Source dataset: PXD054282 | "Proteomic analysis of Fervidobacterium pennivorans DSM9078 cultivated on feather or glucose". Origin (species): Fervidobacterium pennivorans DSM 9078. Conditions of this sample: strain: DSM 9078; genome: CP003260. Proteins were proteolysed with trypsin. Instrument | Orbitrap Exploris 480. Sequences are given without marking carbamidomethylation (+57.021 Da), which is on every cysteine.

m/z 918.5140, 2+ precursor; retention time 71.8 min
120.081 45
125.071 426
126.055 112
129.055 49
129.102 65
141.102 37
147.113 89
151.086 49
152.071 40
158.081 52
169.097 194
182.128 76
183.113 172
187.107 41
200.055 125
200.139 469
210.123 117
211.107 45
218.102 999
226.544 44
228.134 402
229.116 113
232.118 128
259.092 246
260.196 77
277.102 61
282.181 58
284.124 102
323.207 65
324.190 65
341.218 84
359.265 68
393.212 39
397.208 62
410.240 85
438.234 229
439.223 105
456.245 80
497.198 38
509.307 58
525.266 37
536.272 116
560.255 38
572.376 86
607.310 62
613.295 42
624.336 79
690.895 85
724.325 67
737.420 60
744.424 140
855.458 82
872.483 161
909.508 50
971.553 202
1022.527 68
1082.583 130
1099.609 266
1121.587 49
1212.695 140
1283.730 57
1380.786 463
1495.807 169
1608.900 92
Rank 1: QVIDPAIQVQGDNVVIK (near certain)
Modifications: none | Chemical formula: C81H138N22O26 | Calculated monoisotopic mass: 1835.0153 Da | Share of listed intensity explained: 63% | Cleavages seen: 13 of 16 | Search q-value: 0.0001 | From protein: ABC-type dipeptide transport system, periplasmic component (Ferpe_0304, H9UAA2) | Observed mass: 1835.013 Da
Annotated peaks: 129.102 -> y1-H2O; 141.102 -> int(PA-CO); 147.113 -> y1; 169.097 -> int(PA); 200.139 -> a2; 210.123 -> b2-H2O; 211.107 -> b2-NH3; 228.134 -> b2; 229.116 -> int(ID); 260.196 -> y2; 282.181 -> int(PAI); 284.124 -> int(DPA); 323.207 -> b3-H2O; 324.190 -> b3-NH3; 341.218 -> b3; 359.265 -> y3; 397.208 -> int(IDPA); 410.240 -> int(PAIQ); 438.234 -> b4-H2O; 439.223 -> b4-NH3; 456.245 -> b4; 509.307 -> int(PAIQV); 536.272 -> b5-NH3; 572.376 -> y5; 607.310 -> b6-NH3; 624.336 -> b6; 690.895 -> y13++; 737.420 -> b7; 744.424 -> y7; 855.458 -> y8-NH3; 872.483 -> y8; 909.508 -> precursor-H2O++; 971.553 -> y9; 1082.583 -> y10-NH3; 1099.609 -> y10; 1212.695 -> y11; 1283.730 -> y12; 1380.786 -> y13; 1495.807 -> y14; 1608.900 -> y15